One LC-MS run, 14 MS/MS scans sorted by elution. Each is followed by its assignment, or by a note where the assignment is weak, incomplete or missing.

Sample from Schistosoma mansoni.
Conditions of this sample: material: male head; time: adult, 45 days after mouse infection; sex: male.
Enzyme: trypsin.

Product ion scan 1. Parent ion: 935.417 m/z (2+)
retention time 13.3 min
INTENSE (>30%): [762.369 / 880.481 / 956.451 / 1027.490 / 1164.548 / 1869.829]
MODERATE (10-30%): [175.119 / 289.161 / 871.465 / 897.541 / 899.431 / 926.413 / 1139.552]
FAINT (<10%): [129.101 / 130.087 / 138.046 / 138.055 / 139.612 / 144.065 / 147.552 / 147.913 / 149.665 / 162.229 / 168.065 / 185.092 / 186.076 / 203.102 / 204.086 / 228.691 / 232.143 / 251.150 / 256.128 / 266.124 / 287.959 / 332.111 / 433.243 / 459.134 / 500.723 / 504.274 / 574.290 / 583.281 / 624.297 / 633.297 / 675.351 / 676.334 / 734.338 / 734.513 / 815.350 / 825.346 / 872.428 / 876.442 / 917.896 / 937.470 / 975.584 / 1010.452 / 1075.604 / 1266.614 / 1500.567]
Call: TTAESDTHAGHSTGVEGGR (prob. 99%)
PTMs: none | Theoretical neutral mass: 1868.8249 Da
Fragment matches: 175.12 y1, 232.14 y2, 289.16 y3, 574.29 y6, 762.37 y8, 899.43 y9, 956.45 y10, 1027.49 y11, 1164.55 y12, 633.30 y13²⁺, 734.34 y15²⁺, 203.10 b2, 1010.45 y11-NH3, 624.30 y13-H2O²⁺, 185.09 b2-H2O, 256.13 b3-H2O, 825.35 b8-H2O, 926.41 precursor-H2O²⁺, 1869.83 precursor, 266.12 internal HAG, 332.11 internal ESD

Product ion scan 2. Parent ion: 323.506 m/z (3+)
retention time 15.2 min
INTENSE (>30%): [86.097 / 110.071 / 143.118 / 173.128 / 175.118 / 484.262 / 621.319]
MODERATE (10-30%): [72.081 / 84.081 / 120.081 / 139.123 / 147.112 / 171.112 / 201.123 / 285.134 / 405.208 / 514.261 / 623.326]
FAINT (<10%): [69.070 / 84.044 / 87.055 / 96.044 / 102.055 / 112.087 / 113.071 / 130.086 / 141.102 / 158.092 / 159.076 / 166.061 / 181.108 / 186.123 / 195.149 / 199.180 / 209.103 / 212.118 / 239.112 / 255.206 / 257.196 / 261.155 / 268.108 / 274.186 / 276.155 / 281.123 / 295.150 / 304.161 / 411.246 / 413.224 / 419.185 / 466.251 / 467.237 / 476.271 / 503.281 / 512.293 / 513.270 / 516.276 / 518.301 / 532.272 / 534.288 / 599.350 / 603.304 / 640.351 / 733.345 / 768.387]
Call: SIFHATHR (prob. 99%)
PTMs: none | Theoretical neutral mass: 967.4988 Da
Fragment matches: 175.12 y1, 413.22 y3, 484.26 y4, 621.32 y5, 768.39 y6, 201.12 b2, 158.09 y1-NH3, 295.15 y2-NH3, 466.25 y4-H2O, 603.30 y5-H2O, 467.24 b4-H2O, 173.13 a2, 181.11 internal HA-CO, 209.10 internal HA, 239.11 internal TH, 285.13 internal FH, 86.10 imm(L/I), 110.07 imm(H), 112.09 imm(R-NH3), 120.08 imm(F)

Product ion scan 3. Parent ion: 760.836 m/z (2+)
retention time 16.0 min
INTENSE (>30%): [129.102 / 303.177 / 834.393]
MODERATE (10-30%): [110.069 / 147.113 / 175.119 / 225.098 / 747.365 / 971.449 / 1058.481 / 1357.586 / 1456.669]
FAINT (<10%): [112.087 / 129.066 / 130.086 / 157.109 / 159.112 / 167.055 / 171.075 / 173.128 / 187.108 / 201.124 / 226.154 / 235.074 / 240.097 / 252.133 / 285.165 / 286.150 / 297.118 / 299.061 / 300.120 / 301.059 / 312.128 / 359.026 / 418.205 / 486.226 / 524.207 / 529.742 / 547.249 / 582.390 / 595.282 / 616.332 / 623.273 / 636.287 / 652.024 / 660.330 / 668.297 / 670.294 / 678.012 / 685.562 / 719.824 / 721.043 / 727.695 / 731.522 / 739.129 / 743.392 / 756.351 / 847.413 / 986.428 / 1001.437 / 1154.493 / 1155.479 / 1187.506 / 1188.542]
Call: VSM[+15.9949]ESHSSLEDQR (prob. 99%)
PTMs: oxidation on M3 | Theoretical neutral mass: 1519.6573 Da
Fragment matches: 175.12 y1, 303.18 y2, 418.21 y3, 547.25 y4, 660.33 y5, 747.37 y6, 834.39 y7, 971.45 y8, 486.23 y8²⁺, 1058.48 y9, 529.74 y9²⁺, 1187.51 y10, 187.11 b2, 157.11 y1-H2O, 285.17 y2-H2O, 286.15 y2-NH3, 1357.59 y12-CH4SO, 623.27 b6-CH4SO, 1154.49 b11-CH4SO, 159.11 a2, 173.13 internal SL-CO, 201.12 internal SL, 225.10 internal SH, 235.07 internal SM[+15.9949], 312.13 internal SHS, 110.07 imm(H), 112.09 imm(R-NH3)

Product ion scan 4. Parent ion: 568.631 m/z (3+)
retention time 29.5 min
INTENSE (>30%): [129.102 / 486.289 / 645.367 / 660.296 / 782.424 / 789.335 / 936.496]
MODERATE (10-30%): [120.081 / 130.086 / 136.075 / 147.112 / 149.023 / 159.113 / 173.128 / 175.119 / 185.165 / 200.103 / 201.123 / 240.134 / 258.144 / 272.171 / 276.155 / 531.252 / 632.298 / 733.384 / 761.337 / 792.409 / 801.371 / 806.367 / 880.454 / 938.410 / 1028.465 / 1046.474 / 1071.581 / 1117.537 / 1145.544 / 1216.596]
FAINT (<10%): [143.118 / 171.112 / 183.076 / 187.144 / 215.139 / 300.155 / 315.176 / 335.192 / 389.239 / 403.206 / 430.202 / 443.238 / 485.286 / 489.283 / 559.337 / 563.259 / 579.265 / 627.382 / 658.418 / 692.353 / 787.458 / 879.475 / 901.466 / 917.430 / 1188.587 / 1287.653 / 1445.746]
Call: RSGETEEKEVAVIEK (prob. 99%)
PTMs: none | Theoretical neutral mass: 1702.8737 Da
Fragment matches: 147.11 y1, 276.16 y2, 389.24 y3, 559.34 y5, 658.42 y6, 787.46 y7, 430.20 b4, 531.25 b5, 660.30 b6, 789.34 b7, 917.43 b8, 1046.47 b9, 1145.54 b10, 129.10 y1-H2O, 130.09 y1-NH3, 258.14 y2-H2O, 1028.47 b9-H2O, 632.30 a6, 761.34 a7, 300.16 internal EVA

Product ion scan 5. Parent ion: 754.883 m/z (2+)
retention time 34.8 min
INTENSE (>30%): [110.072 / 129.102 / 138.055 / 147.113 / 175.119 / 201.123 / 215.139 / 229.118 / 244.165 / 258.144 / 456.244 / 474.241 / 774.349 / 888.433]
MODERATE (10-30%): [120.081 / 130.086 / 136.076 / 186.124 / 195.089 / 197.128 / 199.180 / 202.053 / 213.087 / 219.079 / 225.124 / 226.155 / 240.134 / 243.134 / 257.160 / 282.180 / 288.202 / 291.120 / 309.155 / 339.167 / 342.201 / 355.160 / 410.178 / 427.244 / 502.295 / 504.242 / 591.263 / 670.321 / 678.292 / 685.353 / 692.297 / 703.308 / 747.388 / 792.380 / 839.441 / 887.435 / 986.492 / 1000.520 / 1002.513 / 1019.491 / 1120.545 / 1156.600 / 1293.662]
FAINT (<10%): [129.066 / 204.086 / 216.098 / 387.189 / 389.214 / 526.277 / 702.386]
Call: NTHGLFHAELNQK (prob. 99%)
PTMs: none | Theoretical neutral mass: 1507.7532 Da
Fragment matches: 147.11 y1, 389.21 y3, 502.30 y4, 702.39 y6, 839.44 y7, 986.49 y8, 1156.60 y10, 1293.66 y11, 216.10 b2, 410.18 b4, 670.32 b6, 504.24 b9²⁺, 1120.55 b10, 129.10 y1-H2O, 130.09 y1-NH3, 257.16 y2-H2O, 258.14 y2-NH3, 685.35 y6-NH3, 110.07 imm(H), 120.08 imm(F)

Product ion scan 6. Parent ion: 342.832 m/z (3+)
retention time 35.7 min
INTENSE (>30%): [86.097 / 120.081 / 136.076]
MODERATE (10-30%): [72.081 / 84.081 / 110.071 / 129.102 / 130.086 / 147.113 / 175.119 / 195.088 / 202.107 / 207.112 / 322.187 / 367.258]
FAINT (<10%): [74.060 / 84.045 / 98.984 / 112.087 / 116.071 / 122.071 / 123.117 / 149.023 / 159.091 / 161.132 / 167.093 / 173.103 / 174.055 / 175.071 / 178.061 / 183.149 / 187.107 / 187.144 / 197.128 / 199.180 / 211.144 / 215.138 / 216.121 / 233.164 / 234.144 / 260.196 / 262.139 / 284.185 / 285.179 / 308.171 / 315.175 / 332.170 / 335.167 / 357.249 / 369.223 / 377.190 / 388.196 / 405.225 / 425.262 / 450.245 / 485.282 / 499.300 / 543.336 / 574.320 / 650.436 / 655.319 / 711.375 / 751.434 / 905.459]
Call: GHLSYM[+15.9949]FR (prob. 98%)
PTMs: oxidation on M6 | Theoretical neutral mass: 1025.4753 Da
Fragment matches: 175.12 y1, 322.19 y2, 195.09 b2, 308.17 b3, 405.23 y3-CH4SO, 655.32 y5-CH4SO, 905.46 y7-CH4SO, 377.19 b4-H2O, 167.09 a2, 86.10 imm(L/I), 110.07 imm(H), 112.09 imm(R-NH3), 120.08 imm(F), 136.08 imm(Y)

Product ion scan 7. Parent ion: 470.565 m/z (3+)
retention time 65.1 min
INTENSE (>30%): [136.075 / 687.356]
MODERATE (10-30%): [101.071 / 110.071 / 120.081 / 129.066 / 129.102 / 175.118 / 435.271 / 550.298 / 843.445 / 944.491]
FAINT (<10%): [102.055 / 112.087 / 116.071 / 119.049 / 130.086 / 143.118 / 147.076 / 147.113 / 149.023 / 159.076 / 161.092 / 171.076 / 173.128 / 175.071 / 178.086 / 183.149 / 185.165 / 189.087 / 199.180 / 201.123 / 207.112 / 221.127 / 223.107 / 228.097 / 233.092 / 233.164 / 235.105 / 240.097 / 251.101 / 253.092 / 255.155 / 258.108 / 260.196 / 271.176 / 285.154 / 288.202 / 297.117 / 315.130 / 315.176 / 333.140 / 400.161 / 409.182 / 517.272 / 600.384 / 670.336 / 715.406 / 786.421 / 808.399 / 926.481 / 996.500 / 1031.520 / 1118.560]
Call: GAYSSTGVHDFLR (prob. 99%)
PTMs: none | Theoretical neutral mass: 1408.6735 Da
Fragment matches: 175.12 y1, 288.20 y2, 435.27 y3, 550.30 y4, 687.36 y5, 786.42 y6, 843.45 y7, 944.49 y8, 1031.52 y9, 1118.56 y10, 129.07 b2, 271.18 y2-NH3, 670.34 y5-NH3, 926.48 y8-H2O, 101.07 a2, 147.08 internal SS-CO, 159.08 internal TG, 161.09 internal ST-CO, 171.08 internal ST-H2O, 175.07 internal SS, 189.09 internal ST, 207.11 internal AY-CO, 223.11 internal YS-CO, 233.09 internal YS-H2O, 235.11 internal AY, 251.10 internal YS, 253.09 internal HD, 333.14 internal SSTG, 400.16 internal HDF, 409.18 internal GVHD, 110.07 imm(H), 112.09 imm(R-NH3), 120.08 imm(F), 136.08 imm(Y)

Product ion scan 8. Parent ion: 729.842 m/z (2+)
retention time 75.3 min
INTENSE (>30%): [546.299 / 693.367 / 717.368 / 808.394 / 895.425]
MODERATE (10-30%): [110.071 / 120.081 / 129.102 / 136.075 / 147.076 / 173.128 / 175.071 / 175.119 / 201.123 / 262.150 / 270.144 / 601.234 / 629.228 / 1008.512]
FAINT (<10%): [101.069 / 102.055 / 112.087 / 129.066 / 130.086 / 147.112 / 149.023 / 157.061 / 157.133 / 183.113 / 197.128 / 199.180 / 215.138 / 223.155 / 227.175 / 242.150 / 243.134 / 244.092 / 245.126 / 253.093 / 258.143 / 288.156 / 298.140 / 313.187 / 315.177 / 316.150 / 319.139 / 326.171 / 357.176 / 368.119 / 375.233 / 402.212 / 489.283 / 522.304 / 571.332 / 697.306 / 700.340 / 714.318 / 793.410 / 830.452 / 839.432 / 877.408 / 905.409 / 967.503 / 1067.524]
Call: FNDDHIPNSPFR (prob. 90%)
PTMs: none | Theoretical neutral mass: 1457.6688 Da
Fragment matches: 175.12 y1, 717.37 y6, 830.45 y7, 967.50 y8, 629.23 b5, 402.21 y3-NH3, 700.34 y6-NH3, 601.23 a5, 368.12 internal DDH, 110.07 imm(H), 112.09 imm(R-NH3), 120.08 imm(F)

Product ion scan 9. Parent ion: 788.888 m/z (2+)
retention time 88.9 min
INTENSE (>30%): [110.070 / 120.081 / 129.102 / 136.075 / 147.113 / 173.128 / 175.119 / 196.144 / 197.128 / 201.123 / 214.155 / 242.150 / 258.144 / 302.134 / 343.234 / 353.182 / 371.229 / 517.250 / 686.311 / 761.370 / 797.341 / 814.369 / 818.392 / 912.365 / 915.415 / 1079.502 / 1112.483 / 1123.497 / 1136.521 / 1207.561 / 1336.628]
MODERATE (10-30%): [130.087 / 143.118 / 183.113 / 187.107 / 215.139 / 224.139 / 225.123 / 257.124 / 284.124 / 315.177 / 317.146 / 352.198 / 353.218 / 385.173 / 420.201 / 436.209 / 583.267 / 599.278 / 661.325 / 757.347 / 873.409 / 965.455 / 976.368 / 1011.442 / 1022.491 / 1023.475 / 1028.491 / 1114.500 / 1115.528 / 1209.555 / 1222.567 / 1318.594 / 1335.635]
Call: QLQAGGGFGPFGGGGGGR (prob. 99%)
PTMs: none | Theoretical neutral mass: 1575.7542 Da
Fragment matches: 175.12 y1, 517.25 y7, 761.37 y9, 818.39 y10, 965.46 y11, 1022.49 y12, 1079.50 y13, 1136.52 y14, 1207.56 y15, 1335.64 y16, 242.15 b2, 1318.59 y16-NH3, 224.14 b2-H2O, 225.12 b2-NH3, 352.20 b3-H2O, 353.18 b3-NH3, 214.16 a2, 257.12 internal QAG, 120.08 imm(F), 1336.63 y16 M+1

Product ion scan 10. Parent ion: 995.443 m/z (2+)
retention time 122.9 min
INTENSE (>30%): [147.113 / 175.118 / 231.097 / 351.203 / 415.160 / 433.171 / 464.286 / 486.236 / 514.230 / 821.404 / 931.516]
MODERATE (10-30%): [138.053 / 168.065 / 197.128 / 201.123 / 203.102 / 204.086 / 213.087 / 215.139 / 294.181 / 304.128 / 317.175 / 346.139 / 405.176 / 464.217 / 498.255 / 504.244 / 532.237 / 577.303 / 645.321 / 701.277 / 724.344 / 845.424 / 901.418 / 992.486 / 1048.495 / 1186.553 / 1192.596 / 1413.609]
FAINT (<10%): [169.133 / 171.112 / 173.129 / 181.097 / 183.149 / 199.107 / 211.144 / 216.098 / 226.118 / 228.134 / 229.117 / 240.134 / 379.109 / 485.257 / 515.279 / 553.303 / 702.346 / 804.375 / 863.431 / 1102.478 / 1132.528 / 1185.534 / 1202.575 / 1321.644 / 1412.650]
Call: TEFSSLEDAM[+15.9949]NTALGMEK (prob. 80%); alternatively FGWDYEGSQVPPEWHR (prob. 10%)
The fragments do not clearly separate these candidates.
Fragment matches (first sequence): 147.11 y1, 464.22 y4, 577.30 y5, 863.43 y8, 231.10 b2, 845.42 y8-H2O, 1132.53 y11-CH4SO, 213.09 b2-H2O, 203.10 a2

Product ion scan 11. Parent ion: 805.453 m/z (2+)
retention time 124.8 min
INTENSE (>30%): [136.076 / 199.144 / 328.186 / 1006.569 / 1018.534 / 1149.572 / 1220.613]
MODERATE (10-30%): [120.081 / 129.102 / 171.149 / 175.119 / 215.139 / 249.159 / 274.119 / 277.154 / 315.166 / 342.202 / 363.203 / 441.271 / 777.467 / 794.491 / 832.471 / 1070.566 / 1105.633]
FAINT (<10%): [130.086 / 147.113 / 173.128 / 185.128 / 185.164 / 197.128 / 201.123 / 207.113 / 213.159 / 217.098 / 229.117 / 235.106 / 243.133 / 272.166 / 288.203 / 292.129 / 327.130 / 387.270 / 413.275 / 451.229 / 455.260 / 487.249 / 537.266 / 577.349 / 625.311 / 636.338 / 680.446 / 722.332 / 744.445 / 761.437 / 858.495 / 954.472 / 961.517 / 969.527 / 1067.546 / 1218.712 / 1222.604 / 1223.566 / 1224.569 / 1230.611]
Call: VVEIVPDNPIVIM[+15.9949]R (prob. 99%)
PTMs: oxidation on M13 | Theoretical neutral mass: 1608.8909 Da
Fragment matches: 175.12 y1, 744.45 y6, 858.50 y7, 1070.57 y9, 199.14 b2, 328.19 b3, 441.27 b4, 680.45 y6-CH4SO, 794.49 y7-CH4SO, 1006.57 y9-CH4SO, 1105.63 y10-CH4SO, 1218.71 y11-CH4SO, 171.15 a2, 413.28 a4
Looks chimeric with: FSGVAMGEAC[+57.0215]TIVLR [z=2] - 235.11 b2, 288.20 y2, 292.13 b3, 387.27 y3, 761.44 y6, 832.47 y7, 961.52 y8, 1018.53 y9, 1149.57 y10, 1220.61 y11

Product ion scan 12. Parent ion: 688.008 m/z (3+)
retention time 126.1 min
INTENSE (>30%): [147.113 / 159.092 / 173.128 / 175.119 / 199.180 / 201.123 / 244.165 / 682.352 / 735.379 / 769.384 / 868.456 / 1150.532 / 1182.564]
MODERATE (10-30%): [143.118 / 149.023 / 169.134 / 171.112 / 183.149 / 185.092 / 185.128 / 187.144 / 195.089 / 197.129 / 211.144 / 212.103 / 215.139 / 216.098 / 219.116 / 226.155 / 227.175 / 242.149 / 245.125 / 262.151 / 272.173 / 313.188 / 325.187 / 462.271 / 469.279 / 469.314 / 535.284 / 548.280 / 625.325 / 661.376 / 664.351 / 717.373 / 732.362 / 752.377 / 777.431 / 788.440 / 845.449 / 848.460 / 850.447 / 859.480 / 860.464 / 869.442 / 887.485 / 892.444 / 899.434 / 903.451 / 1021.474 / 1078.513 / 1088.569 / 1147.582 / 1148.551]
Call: GISSAYSAASEGIVSGYSLSR (prob. 90%)
PTMs: none | Theoretical neutral mass: 2061.0015 Da
Fragment matches: 175.12 y1, 262.15 y2, 462.27 y4, 625.33 y5, 682.35 y6, 769.38 y7, 868.46 y8, 171.11 b2, 245.13 y2-NH3, 850.45 y8-H2O, 143.12 a2

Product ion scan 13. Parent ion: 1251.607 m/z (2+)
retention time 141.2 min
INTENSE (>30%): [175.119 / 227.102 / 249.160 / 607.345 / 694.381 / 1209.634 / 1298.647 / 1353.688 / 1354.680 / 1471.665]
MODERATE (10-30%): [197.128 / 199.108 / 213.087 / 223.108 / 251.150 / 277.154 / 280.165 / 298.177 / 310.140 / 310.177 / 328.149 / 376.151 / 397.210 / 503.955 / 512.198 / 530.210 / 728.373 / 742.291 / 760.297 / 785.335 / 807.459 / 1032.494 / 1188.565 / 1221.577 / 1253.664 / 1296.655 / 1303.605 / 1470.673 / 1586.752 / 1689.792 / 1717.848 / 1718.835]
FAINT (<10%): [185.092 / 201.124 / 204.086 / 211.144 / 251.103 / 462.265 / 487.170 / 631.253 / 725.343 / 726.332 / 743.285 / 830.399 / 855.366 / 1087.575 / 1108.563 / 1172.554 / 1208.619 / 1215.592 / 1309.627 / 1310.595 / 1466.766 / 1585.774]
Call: YLPETSDETIGSTSDVISPLSYK (prob. 90%)
PTMs: none | Theoretical neutral mass: 2501.2061 Da
Fragment matches: 310.18 y2, 397.21 y3, 607.35 y5, 694.38 y6, 807.46 y7, 1209.63 y11, 1296.66 y12, 1353.69 y13, 1466.77 y14, 277.15 b2, 249.16 a2, 280.17 internal ISP-H2O, 298.18 internal ISP, 310.14 internal PET-H2O, 328.15 internal PET, 530.21 internal PETSD

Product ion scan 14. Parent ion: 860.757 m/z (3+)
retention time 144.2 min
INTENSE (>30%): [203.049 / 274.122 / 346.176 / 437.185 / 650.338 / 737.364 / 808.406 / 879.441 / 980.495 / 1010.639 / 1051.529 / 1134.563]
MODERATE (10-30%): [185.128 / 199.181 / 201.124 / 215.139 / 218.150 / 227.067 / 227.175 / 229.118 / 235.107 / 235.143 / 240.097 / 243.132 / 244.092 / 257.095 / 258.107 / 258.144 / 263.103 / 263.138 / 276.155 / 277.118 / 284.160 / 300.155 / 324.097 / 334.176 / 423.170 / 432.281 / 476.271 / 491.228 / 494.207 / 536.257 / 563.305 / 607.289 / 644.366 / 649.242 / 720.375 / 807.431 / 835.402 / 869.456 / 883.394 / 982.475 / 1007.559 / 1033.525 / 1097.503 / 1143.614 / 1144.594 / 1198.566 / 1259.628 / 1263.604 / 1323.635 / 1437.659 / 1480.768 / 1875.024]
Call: [+42.0106]-C[+57.0215]DDSWLNESSIKDKDSLITLAK (prob. 60%); alternatively anything else (prob. 40%)
Fragment matches: 218.15 y2, 432.28 y4, 1875.02 y17, 203.05 b1, 201.12 y2-NH3